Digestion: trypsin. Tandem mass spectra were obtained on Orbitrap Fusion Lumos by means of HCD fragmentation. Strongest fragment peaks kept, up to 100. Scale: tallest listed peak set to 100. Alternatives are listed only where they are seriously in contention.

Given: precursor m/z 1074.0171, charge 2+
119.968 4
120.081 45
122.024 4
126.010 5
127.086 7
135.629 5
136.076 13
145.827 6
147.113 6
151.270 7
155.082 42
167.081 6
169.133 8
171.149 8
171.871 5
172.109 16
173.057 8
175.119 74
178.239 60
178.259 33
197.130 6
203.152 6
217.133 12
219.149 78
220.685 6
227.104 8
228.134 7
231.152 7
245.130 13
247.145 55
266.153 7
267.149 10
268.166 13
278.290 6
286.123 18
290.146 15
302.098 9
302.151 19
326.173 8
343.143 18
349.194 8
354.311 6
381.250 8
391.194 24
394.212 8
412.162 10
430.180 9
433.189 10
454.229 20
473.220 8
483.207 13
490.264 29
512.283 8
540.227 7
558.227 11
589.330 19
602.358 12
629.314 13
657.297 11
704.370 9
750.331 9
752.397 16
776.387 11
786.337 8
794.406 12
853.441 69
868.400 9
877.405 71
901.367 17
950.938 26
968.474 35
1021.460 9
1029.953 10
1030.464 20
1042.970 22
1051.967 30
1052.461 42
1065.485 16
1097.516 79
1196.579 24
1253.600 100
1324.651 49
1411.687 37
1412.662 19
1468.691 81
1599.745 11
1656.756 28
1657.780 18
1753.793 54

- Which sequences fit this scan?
  FVFPGMGSAGVEDTYVVTDR
Certainty: 90%

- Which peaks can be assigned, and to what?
  175.12 y1, 290.15 y2, 391.19 y3, 490.26 y4, 589.33 y5, 752.40 y6, 853.44 y7, 968.47 y8, 1097.52 y9, 1196.58 y10, 1253.60 y11, 1324.65 y12, 1411.69 y13, 1468.69 y14, 1599.75 y15, 1656.76 y16, 1753.79 y17, 877.41 y17(2+), 950.94 y18(2+), 247.15 b2, 394.21 b3, 1657.78 b16, 868.40 y17-H2O(2+), 219.15 a2, 1065.49 parent-NH3(2+), 127.09 internal PG-CO, 155.08 internal PG, 217.13 internal FP-CO, 228.13 internal AGV, 245.13 internal FP, 286.12 internal PGM, 302.15 internal FPG, 343.14 internal PGMG, 433.19 internal FPGM, 120.08 imm(F), 136.08 imm(Y)

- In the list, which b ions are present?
  b2, b3 and b16.